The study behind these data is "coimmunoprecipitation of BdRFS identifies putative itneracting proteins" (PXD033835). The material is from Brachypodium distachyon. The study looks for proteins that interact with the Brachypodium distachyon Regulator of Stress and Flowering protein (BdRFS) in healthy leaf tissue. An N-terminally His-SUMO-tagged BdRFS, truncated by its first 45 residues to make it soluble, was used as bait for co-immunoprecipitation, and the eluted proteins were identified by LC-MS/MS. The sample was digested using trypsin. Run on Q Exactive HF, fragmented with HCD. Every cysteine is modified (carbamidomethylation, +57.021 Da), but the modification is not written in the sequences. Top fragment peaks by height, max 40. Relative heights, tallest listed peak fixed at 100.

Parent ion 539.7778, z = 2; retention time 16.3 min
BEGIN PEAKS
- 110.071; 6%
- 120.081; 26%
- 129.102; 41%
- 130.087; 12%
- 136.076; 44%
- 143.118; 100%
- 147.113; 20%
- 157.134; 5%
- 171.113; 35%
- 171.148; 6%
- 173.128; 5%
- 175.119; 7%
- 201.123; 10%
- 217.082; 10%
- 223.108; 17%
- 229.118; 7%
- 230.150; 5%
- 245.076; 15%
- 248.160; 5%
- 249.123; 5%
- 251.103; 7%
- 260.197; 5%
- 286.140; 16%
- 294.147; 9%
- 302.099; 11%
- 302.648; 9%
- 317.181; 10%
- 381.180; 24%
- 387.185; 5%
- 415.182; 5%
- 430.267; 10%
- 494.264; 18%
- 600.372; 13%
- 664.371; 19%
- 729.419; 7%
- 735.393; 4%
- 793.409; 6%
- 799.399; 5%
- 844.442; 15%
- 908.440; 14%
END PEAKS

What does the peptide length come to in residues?
Number of residues: 10.

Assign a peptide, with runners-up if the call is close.
* GLDEGILSM[+15.9949]K | secure, 99%

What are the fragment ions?
| m/z | ion |
|---|---|
| 129.102 | y1-H2O |
| 130.087 | y1-NH3 |
| 143.118 | a2 |
| 147.113 | y1 |
| 171.113 | b2 |
| 173.128 | int. LS-CO |
| 201.123 | int. LS |
| 217.082 | int. DE-CO |
| 229.118 | int. LD |
| 230.150 | y2-CH4SO |
| 245.076 | int. DE |
| 286.140 | b3 |
| 294.147 | y2 |
| 302.099 | int. DEG |
| 317.181 | y3-CH4SO |
| 381.180 | y3 |
| 387.185 | a4 |
| 415.182 | b4 |
| 430.267 | y4-CH4SO |
| 494.264 | y4 |
| 600.372 | y6-CH4SO |
| 664.371 | y6 |
| 729.419 | y7-CH4SO |
| 793.409 | y7 |
| 844.442 | y8-CH4SO |
| 908.440 | y8 |